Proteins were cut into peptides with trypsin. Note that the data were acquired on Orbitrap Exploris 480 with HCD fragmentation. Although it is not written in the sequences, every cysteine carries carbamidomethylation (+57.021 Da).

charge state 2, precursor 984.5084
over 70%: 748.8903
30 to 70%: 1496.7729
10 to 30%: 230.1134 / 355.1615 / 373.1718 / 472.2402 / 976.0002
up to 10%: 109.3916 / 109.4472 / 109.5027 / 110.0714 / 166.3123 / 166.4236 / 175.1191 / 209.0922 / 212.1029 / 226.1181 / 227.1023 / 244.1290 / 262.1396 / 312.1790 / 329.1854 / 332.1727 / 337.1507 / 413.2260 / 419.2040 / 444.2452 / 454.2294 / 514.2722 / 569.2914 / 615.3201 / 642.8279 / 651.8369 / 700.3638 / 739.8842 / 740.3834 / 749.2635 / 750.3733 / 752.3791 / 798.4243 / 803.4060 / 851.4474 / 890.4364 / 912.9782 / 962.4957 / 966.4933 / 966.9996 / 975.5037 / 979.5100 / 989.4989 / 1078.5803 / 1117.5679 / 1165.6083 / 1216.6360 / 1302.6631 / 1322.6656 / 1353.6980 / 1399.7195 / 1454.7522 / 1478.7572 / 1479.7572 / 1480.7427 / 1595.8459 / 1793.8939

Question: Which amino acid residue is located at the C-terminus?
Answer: Arginine, R.

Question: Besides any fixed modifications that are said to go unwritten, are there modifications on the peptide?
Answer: Yes. Modification list: acetylation on the N-terminus.

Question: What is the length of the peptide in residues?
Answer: Length: 17 residues.

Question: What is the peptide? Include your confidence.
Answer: [Acetyl]-TTQVPPHSVQVHTTTHR (confident, 99%)

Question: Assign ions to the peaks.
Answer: 175.1191 -> y1+; 312.1790 -> y2+; 413.2260 -> y3+; 514.2722 -> y4+; 615.3201 -> y5+; 752.3791 -> y6+; 851.4474 -> y7+; 979.5100 -> y8+; 1078.5803 -> y9+; 1165.6083 -> y10+; 1302.6631 -> y11+; 651.8369 -> y11++; 1399.7195 -> y12+; 700.3638 -> y12++; 1496.7729 -> y13+; 748.8903 -> y13++; 1595.8459 -> y14+; 798.4243 -> y14++; 912.9782 -> y16++; 373.1718 -> b3+; 472.2402 -> b4+; 569.2914 -> b5+; 803.4060 -> b7+; 890.4364 -> b8+; 989.4989 -> b9+; 1117.5679 -> b10+; 1216.6360 -> b11+; 1353.6980 -> b12+; 1454.7522 -> b13+; 1793.8939 -> b16+; 642.8279 -> y11-H2O++; 1478.7572 -> y13-H2O+; 1479.7572 -> y13-NH3+; 739.8842 -> y13-H2O++; 740.3834 -> y13-NH3++; 227.1023 -> b2-H2O+; 355.1615 -> b3-H2O+; 454.2294 -> b4-H2O+; 444.2452 -> a4+; 975.5037 -> prec-H2O++; 976.0002 -> prec-NH3++; 212.1029 -> int. TQ-H2O; 230.1134 -> int. TQ; 332.1727 -> int. PPH; 419.2040 -> int. PPHS; 110.0714 -> imm(H)

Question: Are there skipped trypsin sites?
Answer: Count: 0.

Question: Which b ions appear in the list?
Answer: b3, b4, b5, b7, b8, b9, b10, b11, b12, b13 and b16.

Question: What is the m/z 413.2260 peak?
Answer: The peak at m/z 413.2260 is the ion y3+, which here means the last 3 residues (THR), charge 1+.